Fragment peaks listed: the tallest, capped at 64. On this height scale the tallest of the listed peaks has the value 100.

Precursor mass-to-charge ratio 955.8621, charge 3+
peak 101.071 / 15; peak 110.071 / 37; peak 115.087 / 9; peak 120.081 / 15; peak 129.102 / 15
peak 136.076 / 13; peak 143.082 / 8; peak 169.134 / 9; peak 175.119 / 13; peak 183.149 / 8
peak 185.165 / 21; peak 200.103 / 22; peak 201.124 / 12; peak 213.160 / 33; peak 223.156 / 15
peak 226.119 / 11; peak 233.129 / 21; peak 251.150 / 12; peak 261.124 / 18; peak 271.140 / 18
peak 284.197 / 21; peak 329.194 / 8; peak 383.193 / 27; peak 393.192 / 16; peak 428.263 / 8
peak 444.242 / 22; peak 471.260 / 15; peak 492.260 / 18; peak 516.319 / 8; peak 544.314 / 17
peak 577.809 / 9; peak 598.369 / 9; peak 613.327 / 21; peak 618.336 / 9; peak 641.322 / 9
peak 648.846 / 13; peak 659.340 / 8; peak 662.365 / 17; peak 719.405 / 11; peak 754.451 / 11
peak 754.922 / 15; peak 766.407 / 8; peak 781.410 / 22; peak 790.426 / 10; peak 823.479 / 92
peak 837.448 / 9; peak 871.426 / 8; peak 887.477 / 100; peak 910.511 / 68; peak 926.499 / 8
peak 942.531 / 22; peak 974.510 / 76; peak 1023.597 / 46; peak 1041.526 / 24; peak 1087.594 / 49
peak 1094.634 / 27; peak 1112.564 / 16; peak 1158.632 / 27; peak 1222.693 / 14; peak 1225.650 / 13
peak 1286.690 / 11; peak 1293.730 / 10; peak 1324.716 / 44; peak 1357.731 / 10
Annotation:
887.477: y8
823.479: b8-H2O
974.510: y9
910.511: y9-CH4SO
1087.594: y10
1023.597: y10-CH4SO
1324.716: b13
213.160: b2
383.193: int. PVAD
1094.634: y11-CH4SO
1158.632: y11
444.242: y8^2
942.531: b9
200.103: int. AQ
185.165: a2
233.129: int. PY-CO
284.197: b3
492.260: y4
271.140: int. AAQ
261.124: int. PY
544.314: b5
662.365: y6
393.192: y3
101.071: imm(Q)
471.260: int. PYPL
1222.693: y12-CH4SO
136.076: imm(Y)
175.119: y1
201.124: int. LS
754.451: b7
226.119: int. PQ
1286.690: y12
1293.730: y13-CH4SO
790.426: y7
1357.731: y13
115.087: int. AA-CO
598.369: y6-CH4SO
428.263: y4-CH4SO
659.340: int. PYPLST
516.319: a5
143.082: int. AA
329.194: y3-CH4SO
Assignment: VIAPYPLSTPVADIAAQALSPQGIVAM(ox)R [0.99]
Modifications: oxidation on M27
Elemental formula: C129H213N33O38S
Monoisotopic mass: 2864.5470 Da
Precursor error: +6.1 ppm
Intensity explained: 77%
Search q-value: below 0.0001
Precursor neutral mass: 2864.564 Da

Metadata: Digested with trypsin. MS2 fragmentation method: HCD.